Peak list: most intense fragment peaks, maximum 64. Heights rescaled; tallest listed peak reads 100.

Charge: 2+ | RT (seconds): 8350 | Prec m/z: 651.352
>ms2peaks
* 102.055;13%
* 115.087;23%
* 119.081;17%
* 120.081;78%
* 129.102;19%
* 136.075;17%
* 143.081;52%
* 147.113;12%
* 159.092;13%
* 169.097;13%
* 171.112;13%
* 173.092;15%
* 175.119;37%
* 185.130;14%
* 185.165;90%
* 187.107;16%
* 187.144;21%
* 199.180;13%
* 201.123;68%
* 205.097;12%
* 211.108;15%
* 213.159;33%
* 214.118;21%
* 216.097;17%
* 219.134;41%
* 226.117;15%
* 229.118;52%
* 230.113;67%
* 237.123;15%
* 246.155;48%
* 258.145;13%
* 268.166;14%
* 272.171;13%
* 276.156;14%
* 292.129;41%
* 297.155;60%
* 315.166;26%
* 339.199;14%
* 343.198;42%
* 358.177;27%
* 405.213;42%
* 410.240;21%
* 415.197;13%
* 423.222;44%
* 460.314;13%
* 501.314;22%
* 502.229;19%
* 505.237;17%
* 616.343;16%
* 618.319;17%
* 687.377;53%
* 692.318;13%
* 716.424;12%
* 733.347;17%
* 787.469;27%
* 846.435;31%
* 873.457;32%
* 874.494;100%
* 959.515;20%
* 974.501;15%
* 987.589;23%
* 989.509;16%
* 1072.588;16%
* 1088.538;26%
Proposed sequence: TQLILDIGSDAR (prob. 90%)
Mods: none; Molecular formula: C55H96N16O20; Share of listed intensity explained: 17%; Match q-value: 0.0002; Precursor neutral mass: 1300.689 Da
Peak labels: 175.119 = y1 | 246.155 = y2 | 505.237 = y5 | 618.319 = y6 | 733.347 = y7 | 846.435 = y8 | 959.515 = y9 | 230.113 = b2 | 343.198 = b3
Probably co-isolated: AAATISANAATIVK, charge 2, m/z 651.38; its peaks: 143.081 = b2 | 147.113 = y1 | 214.118 = b3 | 315.166 = b4 | 460.314 = y4 | 716.424 = y7 | 787.469 = y8 | 874.494 = y9 | 987.589 = y10

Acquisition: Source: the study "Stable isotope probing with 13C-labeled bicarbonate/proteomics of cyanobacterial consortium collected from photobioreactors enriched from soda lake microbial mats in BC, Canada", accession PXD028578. Stable isotope probing with 13C-bicarbonate combined with metaproteomics was used to follow carbon transfer from the cyanobacterium Candidatus Phormidium alkaliphilum to heterotrophic members of an alkaliphilic soda-lake consortium. Cultures from a stirred photobioreactor received 2% 13C bicarbonate under a 16:8 h light:dark cycle. Samples were taken initially and at the end of each day and night over two days. Experimental condition: organism: cyanobacterial consortium (Candidatus Phormidium alkaliphilum with heterotrophic bacteria); material: cell pellet; treatment: 13C-bicarbonate (2% 13C); setting: stirred photobioreactor, 16:8 h light:dark. Proteolysis: trypsin. Acquired on Q Exactive with HCD.